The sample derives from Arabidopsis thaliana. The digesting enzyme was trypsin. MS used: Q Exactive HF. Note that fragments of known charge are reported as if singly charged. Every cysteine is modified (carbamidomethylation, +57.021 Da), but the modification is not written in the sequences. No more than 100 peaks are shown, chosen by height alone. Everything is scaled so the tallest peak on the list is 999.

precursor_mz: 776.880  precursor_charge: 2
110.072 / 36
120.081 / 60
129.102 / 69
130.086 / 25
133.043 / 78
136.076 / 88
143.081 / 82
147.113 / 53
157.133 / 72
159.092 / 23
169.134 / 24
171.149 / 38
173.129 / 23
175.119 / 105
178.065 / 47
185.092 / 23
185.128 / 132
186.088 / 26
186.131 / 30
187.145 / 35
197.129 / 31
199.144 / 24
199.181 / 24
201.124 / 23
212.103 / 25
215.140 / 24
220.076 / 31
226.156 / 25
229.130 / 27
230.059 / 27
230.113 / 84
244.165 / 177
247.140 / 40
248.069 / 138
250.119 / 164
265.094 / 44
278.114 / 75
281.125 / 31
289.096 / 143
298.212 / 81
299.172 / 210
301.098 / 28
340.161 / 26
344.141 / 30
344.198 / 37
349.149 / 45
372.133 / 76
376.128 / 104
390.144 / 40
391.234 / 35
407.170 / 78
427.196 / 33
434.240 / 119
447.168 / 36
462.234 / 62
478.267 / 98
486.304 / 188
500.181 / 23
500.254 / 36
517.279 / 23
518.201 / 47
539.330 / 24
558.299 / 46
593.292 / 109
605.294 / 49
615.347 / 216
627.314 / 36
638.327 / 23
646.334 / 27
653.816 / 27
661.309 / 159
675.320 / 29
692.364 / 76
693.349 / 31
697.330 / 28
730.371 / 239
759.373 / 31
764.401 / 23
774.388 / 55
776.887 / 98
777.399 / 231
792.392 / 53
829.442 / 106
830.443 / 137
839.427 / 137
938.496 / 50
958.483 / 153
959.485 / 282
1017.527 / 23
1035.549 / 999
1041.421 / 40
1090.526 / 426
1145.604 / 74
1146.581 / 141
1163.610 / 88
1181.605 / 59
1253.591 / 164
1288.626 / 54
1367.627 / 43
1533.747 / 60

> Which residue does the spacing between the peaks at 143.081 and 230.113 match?
Peak-to-peak difference 87.032; matches serine (S), residue mass 87.032.

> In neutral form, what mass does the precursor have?
Applying (m/z − 1.00728) × 2 yields 1551.745 Da.

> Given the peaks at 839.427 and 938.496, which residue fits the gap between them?
The difference is 99.069, which corresponds to valine (V), residue mass 99.068.

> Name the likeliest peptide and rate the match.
{"AASCQPVFVDSFPK": "99%"}

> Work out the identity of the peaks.
120.081: imm F | 129.102: y1-H2O | 130.086: y1-NH3 | 133.043: imm C(cam) | 143.081: b2 | 147.113: y1 | 212.103: b3-H2O | 226.156: y2-H2O | 230.113: b3 | 244.165: y2 | 344.198: internal PVF | 372.133: b4-H2O | 376.128: internal SCQ | 390.144: b4 | 391.234: y3 | 447.168: internal ASCQ | 478.267: y4 | 518.201: b5 | 593.292: y5 | 692.364: y6 | 697.330: y12-NH3²⁺ | 839.427: y7 | 938.496: y8 | 1035.549: y9 | 1145.604: y10-H2O | 1146.581: y10-NH3 | 1163.610: y10

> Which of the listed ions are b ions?
b2, b3, b4 and b5.